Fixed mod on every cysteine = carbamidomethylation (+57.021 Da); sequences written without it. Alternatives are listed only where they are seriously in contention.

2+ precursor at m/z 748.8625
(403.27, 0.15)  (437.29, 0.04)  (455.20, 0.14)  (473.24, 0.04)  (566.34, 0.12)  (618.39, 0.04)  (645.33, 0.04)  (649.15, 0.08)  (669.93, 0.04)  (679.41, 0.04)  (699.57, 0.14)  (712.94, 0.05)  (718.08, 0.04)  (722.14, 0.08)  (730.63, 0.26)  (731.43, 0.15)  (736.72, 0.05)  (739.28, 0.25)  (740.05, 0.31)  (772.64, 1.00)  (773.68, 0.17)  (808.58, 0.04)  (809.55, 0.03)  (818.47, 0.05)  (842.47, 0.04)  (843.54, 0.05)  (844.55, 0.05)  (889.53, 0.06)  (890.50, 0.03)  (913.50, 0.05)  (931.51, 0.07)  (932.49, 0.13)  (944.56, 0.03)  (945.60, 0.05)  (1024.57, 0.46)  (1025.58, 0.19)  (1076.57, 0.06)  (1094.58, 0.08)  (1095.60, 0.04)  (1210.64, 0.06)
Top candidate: GTGAGEPTFLYPMR (90%)
Precursor error: -1.7 ppm | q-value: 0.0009 | Precursor neutral mass: 1495.710 Da | Stretches of unproven order: G1-T2, G3-A4, G5-E6, P7-F9, P12-R14
Annotated peaks:
* 1024.57 = y8+
* 740.05 = precursor-H2O++
* 1025.58 = y8+ M+1
* 403.27 = y3+
* 455.20 = b6-H2O+
* 566.34 = y4+
* 1094.58 = b11+
* 931.51 = b10+
* 1076.57 = b11-H2O+
* 1210.64 = y10+
* 818.47 = b9+
* 913.50 = b10-H2O+
* 679.41 = y5+
* 473.24 = b6+
* 669.93 = y12++
* 1095.60 = b11+ M+1

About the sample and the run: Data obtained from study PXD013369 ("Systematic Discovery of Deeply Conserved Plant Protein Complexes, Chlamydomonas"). Sample: Chlamydomonas reinhardtii. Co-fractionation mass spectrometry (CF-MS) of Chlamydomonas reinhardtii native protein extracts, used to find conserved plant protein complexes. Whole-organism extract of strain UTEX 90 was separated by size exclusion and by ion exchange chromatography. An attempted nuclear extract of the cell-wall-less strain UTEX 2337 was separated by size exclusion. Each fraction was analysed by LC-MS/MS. Conditions of this sample: run type: fraction series; strain: UTEX 2337 (cell wall-less); material: whole cells; extract: nuclear extract (CelLytic PN kit); method: size exclusion fractionation (BioSep-SEC-s4000), Orbitrap Fusion; fraction: 27. Proteins were subjected to digestion with trypsin. Fragment masses are of low resolution, good to about 0.5 m/z.